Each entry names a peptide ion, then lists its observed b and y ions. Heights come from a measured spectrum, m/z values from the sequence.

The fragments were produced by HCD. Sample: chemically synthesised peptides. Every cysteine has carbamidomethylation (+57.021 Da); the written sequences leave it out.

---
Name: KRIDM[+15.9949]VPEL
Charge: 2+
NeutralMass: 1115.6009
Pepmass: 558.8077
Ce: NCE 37
m_z: [132.102, 257.161, 261.145, 285.203, 330.679, 358.197, 380.213, 398.287, 428.739, 457.266, 493.260, 513.314, 660.350, 759.418, 985.514]
I: [16, 3, 14, 7, 12, 100, 11, 2, 8, 2, 4, 58, 89, 80, 15]
annotation: ["y1", "b4^2+", "y2", "b2", "b5^2+", "y3", "b6^2+", "b3", "b7^2+", "y4", "b8^2+", "b4", "b5", "b6", "b8"]

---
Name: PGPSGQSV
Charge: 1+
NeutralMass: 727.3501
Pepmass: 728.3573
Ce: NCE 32
m_z: [155.081, 205.118, 252.134, 333.177, 339.166, 390.198, 396.188, 477.230, 524.246, 574.283, 611.278, 631.305]
I: [21, 4, 3, 5, 27, 3, 22, 3, 55, 100, 25, 54]
annotation: ["b2", "y2", "b3", "y3", "b4", "y4", "b5", "y5", "b6", "y6", "b7", "y7"]

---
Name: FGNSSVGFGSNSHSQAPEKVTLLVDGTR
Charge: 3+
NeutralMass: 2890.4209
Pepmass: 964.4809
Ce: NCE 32
m_z: [175.119, 205.097, 319.140, 333.188, 406.172, 448.215, 493.204, 547.283, 551.335, 592.273, 649.294, 660.367, 664.383, 699.901, 773.452, 807.446, 874.499, 875.976, 919.492, 976.513, 1009.472, 1020.029, 1048.540, 1101.663, 1122.074, 1150.585, 1200.119, 1230.705, 1243.635, 1287.151, 1327.758, 1344.173, 1398.795, 1526.854, 1564.677, 1613.886]
I: [14, 14, 16, 72, 11, 7, 7, 14, 3, 5, 2, 18, 10, 3, 11, 9, 31, 11, 12, 8, 3, 9, 48, 7, 22, 100, 23, 5, 22, 7, 45, 2, 14, 5, 5, 10]
annotation: ["y1", "b2", "b3", "y3", "b4", "y4", "b5", "y5", "y10^2+", "b6", "b7", "y6", "y12^2+", "y13^2+", "y7", "y15^2+", "y8", "y16^2+", "y17^2+", "y18^2+", "b20^2+", "y19^2+", "y20^2+", "y10", "y21^2+", "y22^2+", "y23^2+", "y11", "y24^2+", "y25^2+", "y12", "y26^2+", "y13", "y14", "b16", "y15"]

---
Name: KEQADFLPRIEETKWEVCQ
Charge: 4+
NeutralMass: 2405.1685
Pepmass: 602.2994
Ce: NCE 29
m_z: [147.076, 258.145, 307.107, 406.175, 457.241, 543.291, 572.267, 624.660, 664.354, 667.674, 700.697, 719.336, 728.875, 754.040, 760.032, 779.399, 787.885, 832.420, 843.446]
I: [100, 4, 25, 2, 2, 5, 11, 4, 5, 22, 42, 18, 12, 25, 8, 23, 18, 6, 13]
annotation: ["y1", "b2", "y2", "y3", "b4", "b9^2+", "b5", "b15^3+", "b11^2+", "b16^3+", "b17^3+", "b6", "b12^2+", "b18^3+", "y18^3+", "b13^2+", "y12^2+", "b7", "b14^2+"]

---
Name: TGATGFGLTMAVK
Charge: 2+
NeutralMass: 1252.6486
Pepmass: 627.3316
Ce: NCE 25
m_z: [147.113, 159.076, 230.114, 246.181, 317.218, 331.161, 388.183, 433.744, 448.259, 462.255, 512.778, 535.251, 548.297, 549.307, 576.808, 592.273, 662.391, 705.357, 719.412, 806.404, 866.480, 923.502, 937.445, 1008.482, 1024.550, 1095.587, 1107.550, 1152.608]
I: [15, 40, 47, 8, 9, 30, 10, 3, 8, 2, 18, 13, 12, 21, 2, 2, 11, 4, 86, 2, 47, 100, 2, 3, 65, 12, 4, 4]
annotation: ["y1", "b2", "b3", "y2", "y3", "b4", "b5", "y8^2+", "y4", "y9^2+", "y10^2+", "b6", "y11^2+", "y5", "y12^2+", "b7", "y6", "b8", "y7", "b9", "y8", "y9", "b10", "b11", "y10", "y11", "b12", "y12"]

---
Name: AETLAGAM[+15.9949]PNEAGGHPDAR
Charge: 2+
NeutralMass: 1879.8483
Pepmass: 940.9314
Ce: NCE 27
m_z: [175.119, 246.156, 302.135, 458.236, 560.760, 614.314, 634.278, 652.316, 669.796, 698.307, 709.338, 733.826, 761.350, 780.375, 840.892, 909.417, 1120.513, 1267.548, 1395.607, 1423.627, 1466.644, 1635.707]
I: [4, 25, 17, 33, 7, 10, 11, 6, 6, 16, 11, 13, 13, 9, 16, 6, 100, 16, 31, 13, 15, 7]
annotation: ["y1", "y2", "b3", "y4", "y11^2+", "b7", "y12^2+", "y6", "y13^2+", "y14^2+", "y7", "y15^2+", "b8", "y8", "y17^2+", "y9", "y11", "y12", "y14", "b15", "y15", "b17"]

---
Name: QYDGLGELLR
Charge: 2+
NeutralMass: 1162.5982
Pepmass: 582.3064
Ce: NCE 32
m_z: [175.119, 288.203, 292.129, 401.287, 407.156, 530.330, 587.351, 700.435, 757.457, 872.484, 1035.547]
I: [16, 7, 5, 15, 1, 9, 100, 11, 33, 47, 7]
annotation: ["y1", "y2", "b2", "y3", "b3", "y4", "y5", "y6", "y7", "y8", "y9"]